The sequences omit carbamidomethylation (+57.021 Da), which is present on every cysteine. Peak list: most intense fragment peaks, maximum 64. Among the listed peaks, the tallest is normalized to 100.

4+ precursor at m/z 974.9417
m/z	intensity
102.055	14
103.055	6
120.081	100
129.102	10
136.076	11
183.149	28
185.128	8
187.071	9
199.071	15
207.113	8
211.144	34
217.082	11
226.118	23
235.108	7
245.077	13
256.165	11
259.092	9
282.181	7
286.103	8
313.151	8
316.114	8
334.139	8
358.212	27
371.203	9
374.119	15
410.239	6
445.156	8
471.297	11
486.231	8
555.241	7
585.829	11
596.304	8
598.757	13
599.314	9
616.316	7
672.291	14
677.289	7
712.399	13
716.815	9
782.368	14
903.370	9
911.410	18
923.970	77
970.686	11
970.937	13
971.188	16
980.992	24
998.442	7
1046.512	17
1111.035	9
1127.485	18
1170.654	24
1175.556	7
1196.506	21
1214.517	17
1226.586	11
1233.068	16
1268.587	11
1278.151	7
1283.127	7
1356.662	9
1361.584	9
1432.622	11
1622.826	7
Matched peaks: 102.055 = imm(E); 120.081 = imm(F); 129.102 = y1-H2O+; 136.076 = imm(Y); 183.149 = a2+; 187.071 = GE internal; 199.071 = ES-H2O internal; 211.144 = b2+; 217.082 = ES internal; 226.118 = PQ internal; 235.108 = y4-NH3++; 245.077 = DE internal; 259.092 = EE internal; 282.181 = b3+; 313.151 = PQS internal; 316.114 = EGE internal; 334.139 = FAD internal; 371.203 = y3+; 374.119 = DEE internal; 410.239 = b5+; 445.156 = EGEE internal; 486.231 = y4+; 585.829 = y10++; 596.304 = b7+; 599.314 = y5+; 616.316 = y16+++; 677.289 = PQSSNY internal; 712.399 = y6+; 782.368 = b9+; 911.410 = b10+; 923.970 = y16++; 970.686 = prec-NH3++++; 970.937 = prec-NH3++++ M+1; 971.188 = prec-NH3++++ M+2; 980.992 = y17++; 998.442 = b11+; 1046.512 = y18++; 1111.035 = y19++; 1127.485 = b12+; 1170.654 = y10+; 1175.556 = y20++; 1196.506 = b13-H2O+; 1214.517 = b13+; 1233.068 = y21++; 1268.587 = y22++; 1361.584 = b14+; 1432.622 = b15+
Rank 1: LPAGAGEGEESESFADEEMNPQSSNYPFTILLDSHK [75%]; else PLAGAGEGEESESFADEEMNPQSSNYPFTILLDSHK [25%]
Neutral mass: 3895.738 Da

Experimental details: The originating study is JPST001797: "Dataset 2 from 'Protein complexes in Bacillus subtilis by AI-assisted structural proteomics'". The sample was obtained from Bacillus subtilis subsp. subtilis str. 168. Sample details: strain: 168; material: cell debris (insoluble fraction); treatment: in-cell crosslinking with DSSO; fraction: SCX 1, SEC 6. The proteins had been digested by trypsin. The mass spectrometer used for acquisition was Q Exactive HF.